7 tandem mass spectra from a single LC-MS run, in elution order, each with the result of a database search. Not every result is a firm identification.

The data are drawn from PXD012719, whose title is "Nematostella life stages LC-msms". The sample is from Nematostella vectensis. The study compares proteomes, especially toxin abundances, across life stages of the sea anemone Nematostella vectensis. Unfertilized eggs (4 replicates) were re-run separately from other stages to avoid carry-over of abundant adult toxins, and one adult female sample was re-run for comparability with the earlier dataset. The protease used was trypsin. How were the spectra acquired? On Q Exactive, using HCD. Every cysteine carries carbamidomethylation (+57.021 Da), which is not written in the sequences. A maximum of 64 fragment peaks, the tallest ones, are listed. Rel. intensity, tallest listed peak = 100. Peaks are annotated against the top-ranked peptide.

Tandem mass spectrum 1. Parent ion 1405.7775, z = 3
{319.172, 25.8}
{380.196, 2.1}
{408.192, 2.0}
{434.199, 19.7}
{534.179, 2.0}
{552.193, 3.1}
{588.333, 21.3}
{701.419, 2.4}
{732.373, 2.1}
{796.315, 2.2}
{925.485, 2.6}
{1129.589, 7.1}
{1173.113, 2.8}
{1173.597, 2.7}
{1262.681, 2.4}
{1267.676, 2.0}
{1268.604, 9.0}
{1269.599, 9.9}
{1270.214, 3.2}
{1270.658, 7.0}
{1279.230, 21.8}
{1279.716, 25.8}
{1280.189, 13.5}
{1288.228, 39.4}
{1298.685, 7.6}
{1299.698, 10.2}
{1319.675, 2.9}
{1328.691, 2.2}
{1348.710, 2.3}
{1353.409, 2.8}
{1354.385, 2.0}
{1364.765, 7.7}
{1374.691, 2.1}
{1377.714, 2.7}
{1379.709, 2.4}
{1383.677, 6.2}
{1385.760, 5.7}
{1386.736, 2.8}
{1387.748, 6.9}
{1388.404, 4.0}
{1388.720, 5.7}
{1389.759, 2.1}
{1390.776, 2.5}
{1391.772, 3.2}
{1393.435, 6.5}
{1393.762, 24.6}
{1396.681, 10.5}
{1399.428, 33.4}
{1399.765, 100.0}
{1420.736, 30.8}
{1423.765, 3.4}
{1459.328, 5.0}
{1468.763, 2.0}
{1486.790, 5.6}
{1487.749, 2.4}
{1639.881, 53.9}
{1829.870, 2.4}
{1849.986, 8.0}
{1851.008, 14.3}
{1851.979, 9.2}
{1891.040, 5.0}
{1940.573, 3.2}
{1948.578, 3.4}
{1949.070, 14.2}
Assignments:
319.172	y3+ +GSR
434.199	y4+ +D
1486.790	y13+
1288.228	y23++
1298.685	b12+
1639.881	b15+ +IID
1364.765	b25++
1948.578	b35++
1279.716	y23-NH3++
1393.762	b13-H2O+
1399.428	prec-H2O+++
1399.765	prec-NH3+++
1299.698	b12+ iso1
1949.070	b35++ iso1
Rank 1: NVFIIGATNRPDIIDPAILRPGRLDQLIYIPLPDDGSR via the M+1 peak [0.60]

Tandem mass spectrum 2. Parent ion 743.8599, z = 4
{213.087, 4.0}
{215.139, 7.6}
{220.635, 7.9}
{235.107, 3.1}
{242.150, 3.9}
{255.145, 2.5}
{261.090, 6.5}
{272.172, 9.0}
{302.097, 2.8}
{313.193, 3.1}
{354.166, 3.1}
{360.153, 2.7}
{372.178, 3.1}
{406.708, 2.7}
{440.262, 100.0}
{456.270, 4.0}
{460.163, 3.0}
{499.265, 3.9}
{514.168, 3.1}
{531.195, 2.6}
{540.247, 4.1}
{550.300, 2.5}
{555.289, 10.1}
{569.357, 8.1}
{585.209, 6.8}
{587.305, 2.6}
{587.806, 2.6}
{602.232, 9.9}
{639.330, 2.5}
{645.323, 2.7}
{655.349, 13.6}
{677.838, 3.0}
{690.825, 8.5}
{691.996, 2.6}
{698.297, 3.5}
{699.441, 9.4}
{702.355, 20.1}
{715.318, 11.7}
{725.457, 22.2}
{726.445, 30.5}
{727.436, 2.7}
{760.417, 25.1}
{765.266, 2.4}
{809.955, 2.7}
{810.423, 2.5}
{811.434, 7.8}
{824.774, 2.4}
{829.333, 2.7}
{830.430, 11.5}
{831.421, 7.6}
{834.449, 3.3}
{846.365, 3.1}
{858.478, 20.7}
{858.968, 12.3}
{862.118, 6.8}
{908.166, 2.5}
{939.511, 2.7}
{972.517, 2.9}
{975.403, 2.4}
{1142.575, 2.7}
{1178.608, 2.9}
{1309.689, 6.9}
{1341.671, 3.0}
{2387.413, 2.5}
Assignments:
272.172	y2+ +PR
440.262	y4+ +PA
220.635	y4++
555.289	y5+ +D
702.355	y6+ +F
830.430	y7+ +Q
460.163	b4+
531.195	b5+ +A
602.232	b6+ +A
715.318	b7+ +I
846.365	b8+ +M
975.403	b9+ +E
255.145	y2-NH3+
406.708	y7-H2O++
514.168	b5-NH3+
585.209	b6-NH3+
698.297	b7-NH3+
829.333	b8-NH3+
213.087	internal DP
235.107	internal SF
242.150	internal LQ
261.090	internal ME
302.097	internal DDA
360.153	internal FDP
Rank 1: CGNQAAIMELDDALKYSFLQFDPAPR via the M+2 peak [0.90]
From protein: Serine/threonine-protein phosphatase (NEMVEDRAFT_v1g195622, A7T2Q5)

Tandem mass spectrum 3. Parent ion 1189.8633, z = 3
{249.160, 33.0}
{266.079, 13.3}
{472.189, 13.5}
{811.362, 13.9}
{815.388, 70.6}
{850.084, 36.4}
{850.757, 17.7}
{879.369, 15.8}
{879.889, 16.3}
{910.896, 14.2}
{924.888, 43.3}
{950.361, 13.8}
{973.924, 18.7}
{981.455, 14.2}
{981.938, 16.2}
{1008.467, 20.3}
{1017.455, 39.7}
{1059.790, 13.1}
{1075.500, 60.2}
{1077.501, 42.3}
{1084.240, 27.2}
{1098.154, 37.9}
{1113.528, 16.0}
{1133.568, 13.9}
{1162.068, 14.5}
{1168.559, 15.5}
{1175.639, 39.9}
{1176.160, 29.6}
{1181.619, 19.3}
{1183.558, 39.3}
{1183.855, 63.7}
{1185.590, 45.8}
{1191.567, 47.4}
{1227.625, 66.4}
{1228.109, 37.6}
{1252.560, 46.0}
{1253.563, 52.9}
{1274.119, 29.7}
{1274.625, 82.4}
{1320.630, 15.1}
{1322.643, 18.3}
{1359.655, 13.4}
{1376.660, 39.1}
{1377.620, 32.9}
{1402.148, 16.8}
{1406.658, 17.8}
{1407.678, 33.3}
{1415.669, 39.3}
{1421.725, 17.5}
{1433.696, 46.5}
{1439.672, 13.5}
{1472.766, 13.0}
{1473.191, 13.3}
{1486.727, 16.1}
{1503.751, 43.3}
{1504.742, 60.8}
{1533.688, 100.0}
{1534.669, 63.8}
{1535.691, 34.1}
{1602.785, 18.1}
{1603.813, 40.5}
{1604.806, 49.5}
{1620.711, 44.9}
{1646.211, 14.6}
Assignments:
815.388	y7+
1077.501	y9+ +FD
1533.688	y13+
1620.711	y14+ +S
981.455	y17++ +GFH
1252.560	y24++
1402.148	y27++ +DAI
950.361	b9+
1191.567	b11+ +IK
973.924	b20++
1017.455	b21++ +S
249.160	a2+
1183.855	prec-NH3+++
Rank 1: IYDEGGEDAIKGGGEGGGFHSPMDIFDMFFGTGR via the M+1 peak [0.90]
From protein: DnaJ homolog subfamily A member 1 (NEMVEDRAFT_v1g241689, A7RZ26)

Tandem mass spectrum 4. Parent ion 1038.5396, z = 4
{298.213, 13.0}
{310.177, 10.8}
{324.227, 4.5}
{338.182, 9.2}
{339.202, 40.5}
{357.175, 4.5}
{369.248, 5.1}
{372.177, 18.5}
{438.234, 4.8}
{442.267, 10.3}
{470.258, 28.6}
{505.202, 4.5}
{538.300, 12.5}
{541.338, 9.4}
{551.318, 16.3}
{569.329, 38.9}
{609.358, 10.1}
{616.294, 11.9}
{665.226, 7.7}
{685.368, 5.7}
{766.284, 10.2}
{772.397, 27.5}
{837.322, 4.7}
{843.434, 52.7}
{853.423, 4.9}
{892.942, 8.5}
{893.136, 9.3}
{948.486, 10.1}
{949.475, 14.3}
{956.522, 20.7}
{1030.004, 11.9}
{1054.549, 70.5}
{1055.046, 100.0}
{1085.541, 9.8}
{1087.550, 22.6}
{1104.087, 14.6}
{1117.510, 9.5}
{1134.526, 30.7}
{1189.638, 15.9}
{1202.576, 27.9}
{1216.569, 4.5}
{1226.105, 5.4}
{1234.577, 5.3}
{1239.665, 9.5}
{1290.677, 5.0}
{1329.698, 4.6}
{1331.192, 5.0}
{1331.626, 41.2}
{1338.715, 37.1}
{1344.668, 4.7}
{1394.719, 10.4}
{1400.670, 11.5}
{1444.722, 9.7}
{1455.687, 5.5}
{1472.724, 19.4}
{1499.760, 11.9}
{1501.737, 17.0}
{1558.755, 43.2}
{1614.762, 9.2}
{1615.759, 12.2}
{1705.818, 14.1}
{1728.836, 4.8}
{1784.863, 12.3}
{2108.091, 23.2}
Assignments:
310.177	y2+ +YK
438.234	y3+ +Q
551.318	y4+ +L
948.486	y7+ +AYY
1085.541	y8+ +H
1400.670	y10+ +WE
1614.762	y12+ +DV
1784.863	y14+ +GI
892.942	y14++
949.475	y15++ +L
2108.091	y17+ +PL
1054.549	y17++
1104.087	y18++ +V
1239.665	y21++ +TGL
1338.715	y23++ +PT
298.213	b3+ +LAI
369.248	b4+ +A
1134.526	b10+
1344.668	b12+ +PL
1472.724	b13+ +Q
1329.698	y23-H2O++
1117.510	b10-NH3+
1455.687	b13-NH3+
1444.722	a13+
324.227	internal PLL
339.202	internal PLQ
357.175	internal PTTG
505.202	internal FNQD
569.329	internal PTTGLV
609.358	internal PLLGID
1055.046	y17++ iso1
1615.759	y12+ iso1
Rank 1: LAIATCFNQDPLQPTTGLVPLLGIDVWEHAYYLQYK via the M+3 peak [0.99]
From protein: Superoxide dismutase (NEMVEDRAFT_v1g236349, A7RHP7)

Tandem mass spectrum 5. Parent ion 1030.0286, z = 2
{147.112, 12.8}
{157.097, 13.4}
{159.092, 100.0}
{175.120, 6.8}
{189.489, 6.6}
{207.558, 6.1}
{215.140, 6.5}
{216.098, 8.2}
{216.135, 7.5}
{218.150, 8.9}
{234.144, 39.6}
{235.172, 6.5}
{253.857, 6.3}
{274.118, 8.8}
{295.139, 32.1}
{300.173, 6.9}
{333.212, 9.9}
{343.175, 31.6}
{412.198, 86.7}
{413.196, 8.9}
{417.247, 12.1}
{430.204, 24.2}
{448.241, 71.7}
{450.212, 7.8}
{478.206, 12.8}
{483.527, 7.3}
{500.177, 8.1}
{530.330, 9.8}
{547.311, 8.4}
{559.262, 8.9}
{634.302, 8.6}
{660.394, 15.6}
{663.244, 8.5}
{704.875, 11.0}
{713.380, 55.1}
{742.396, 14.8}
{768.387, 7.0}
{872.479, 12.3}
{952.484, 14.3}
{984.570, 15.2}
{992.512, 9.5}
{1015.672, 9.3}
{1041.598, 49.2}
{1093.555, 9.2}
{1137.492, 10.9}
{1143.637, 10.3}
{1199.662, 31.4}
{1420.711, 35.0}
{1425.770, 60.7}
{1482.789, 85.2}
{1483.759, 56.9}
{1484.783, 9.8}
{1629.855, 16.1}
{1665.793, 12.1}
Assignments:
147.112	y1+ +K
234.144	y2+ +S
333.212	y3+ +V
448.241	y4+ +D
547.311	y5+ +V
660.394	y6+ +L
984.570	y9+ +PNL
1041.598	y10+ +G
1199.662	y12+ +GT
1425.770	y14+ +PE
713.380	y14++
1482.789	y15+ +G
1629.855	y16+ +F
157.097	b1+ +[+43.0058]-I
343.175	b2+ +W
430.204	b3+ +S
634.302	b5+ +FG
216.135	y2-H2O+
704.875	y14-NH3++
412.198	b3-H2O+
559.262	b4-H2O+
216.098	internal GTG
274.118	internal WS
478.206	internal WSFG
159.092	imm. W
Rank 1: [+43.0058]-IWSFGPEGTGPNLLVDVSK [0.85]
Mass error: +0.2 ppm

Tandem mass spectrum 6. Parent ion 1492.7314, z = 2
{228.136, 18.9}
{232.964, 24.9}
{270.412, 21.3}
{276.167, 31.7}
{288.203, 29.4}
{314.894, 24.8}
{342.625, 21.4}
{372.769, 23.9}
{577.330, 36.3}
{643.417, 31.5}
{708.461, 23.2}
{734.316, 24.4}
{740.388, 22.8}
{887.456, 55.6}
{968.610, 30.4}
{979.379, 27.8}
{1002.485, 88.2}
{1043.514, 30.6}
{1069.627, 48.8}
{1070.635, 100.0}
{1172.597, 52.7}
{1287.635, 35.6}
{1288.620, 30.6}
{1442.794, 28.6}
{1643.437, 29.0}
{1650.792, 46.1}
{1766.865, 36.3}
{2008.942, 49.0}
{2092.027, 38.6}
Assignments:
276.167	y2+ +TR
577.330	y5+ +TSI
740.388	y6+ +Y
887.456	y7+ +F
1002.485	y8+ +D
1172.597	y10+ +GI
1287.635	y11+ +D
1650.792	y14+ +SLY
Rank 1: TLSSSTQASIEIDSLYDGIDFYTSITR via the M+1 peak [0.90]
From protein: Heat shock protein 70 (NEMVEDRAFT_v1g195315, A7T144)

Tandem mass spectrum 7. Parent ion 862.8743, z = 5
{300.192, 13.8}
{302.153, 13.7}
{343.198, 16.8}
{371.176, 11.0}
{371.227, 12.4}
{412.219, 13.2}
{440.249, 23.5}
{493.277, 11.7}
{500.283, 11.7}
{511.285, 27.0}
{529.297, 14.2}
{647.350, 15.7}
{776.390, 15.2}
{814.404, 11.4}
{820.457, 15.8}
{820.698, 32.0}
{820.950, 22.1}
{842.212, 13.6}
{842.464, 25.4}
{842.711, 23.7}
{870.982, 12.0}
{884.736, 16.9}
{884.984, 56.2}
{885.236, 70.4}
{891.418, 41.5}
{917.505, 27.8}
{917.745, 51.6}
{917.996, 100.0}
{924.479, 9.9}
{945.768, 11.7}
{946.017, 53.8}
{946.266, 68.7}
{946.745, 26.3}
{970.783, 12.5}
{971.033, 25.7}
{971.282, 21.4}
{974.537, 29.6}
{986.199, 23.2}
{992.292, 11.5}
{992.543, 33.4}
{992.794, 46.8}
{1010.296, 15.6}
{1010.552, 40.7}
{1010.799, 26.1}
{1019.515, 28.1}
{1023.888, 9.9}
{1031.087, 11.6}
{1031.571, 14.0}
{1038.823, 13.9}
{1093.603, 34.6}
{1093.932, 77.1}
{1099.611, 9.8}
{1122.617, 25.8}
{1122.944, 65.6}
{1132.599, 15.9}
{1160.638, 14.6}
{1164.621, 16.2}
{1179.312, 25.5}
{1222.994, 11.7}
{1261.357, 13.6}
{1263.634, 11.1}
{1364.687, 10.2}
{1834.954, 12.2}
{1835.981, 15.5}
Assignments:
500.283	y4+
647.350	y5+ +F
776.390	y6+ +E
891.418	y7+ +D
1019.515	y8+ +K
1132.599	y9+ +L
1263.634	y10+ +M
1364.687	y11+ +T
1834.954	y15+
917.996	y15++
974.537	y16++ +L
1031.087	y17++ +L
1099.611	y18++ +H
1093.603	y28+++
1122.617	y29+++ +S
1179.312	y31+++ +GL
1222.994	y32+++ +M
343.198	b4+
529.297	b6+ +SV
412.219	b5-H2O+
511.285	b6-H2O+
300.192	internal SVI
302.153	internal IMG
371.227	internal LASV
493.277	internal IEHL
1093.932	y28+++ iso1
1122.944	y29+++ iso1
Rank 1: SALASVIMGLSPLLGKDNTIEHLLPLFLTMLKDEFPEVR via the M+2 peak [0.75] / SALASVIMGLSPLLGKDN[+0.9840]TIEHLLPLFLTMLKDEFPEVR via the M+1 peak [0.15]
From protein: Phosphatase PP2A regulatory subunit A/Splicing factor 3B subunit 1-like HEAT repeat domain-containing protein (NEMVEDRAFT_v1g237453, A7SRI7)